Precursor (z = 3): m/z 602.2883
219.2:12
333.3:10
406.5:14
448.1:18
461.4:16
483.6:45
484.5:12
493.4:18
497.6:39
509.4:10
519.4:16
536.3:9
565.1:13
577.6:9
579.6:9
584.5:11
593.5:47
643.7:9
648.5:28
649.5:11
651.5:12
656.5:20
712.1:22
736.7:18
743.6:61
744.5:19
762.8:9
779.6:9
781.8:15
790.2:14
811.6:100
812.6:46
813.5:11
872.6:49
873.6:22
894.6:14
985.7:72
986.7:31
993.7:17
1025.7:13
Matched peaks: 333.3 -> y2; 406.5 -> y6++; 448.1 -> b7++; 497.6 -> b8++; 519.4 -> y4; 577.6 -> y9++; 643.7 -> b10++; 648.5 -> y5; 649.5 -> y5 13C; 651.5 -> b5; 736.7 -> b12++; 779.6 -> b6; 811.6 -> y6; 812.6 -> y6 13C; 894.6 -> b7; 993.7 -> b8; 1025.7 -> y8
Leading candidate: FKDIFQDVYEADWK selected as M+1 (50%); alternatively FKDIFQ[+0.9840]DVYEADWK (25%); alternatively something else (25%)
Deamidation and a 13C precursor both add about 1 Da.

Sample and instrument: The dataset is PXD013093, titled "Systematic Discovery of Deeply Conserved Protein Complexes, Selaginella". Species of origin: Selaginella moellendorffii. Sample conditions: run type: fraction series; material: green tissue; extract: native protein extract, size exclusion chromatography; fraction: SEC fraction 23. The proteins had been digested by trypsin. MS instrument: Orbitrap Fusion Lumos. Low-resolution MS/MS; allow 0.5 m/z on fragment masses.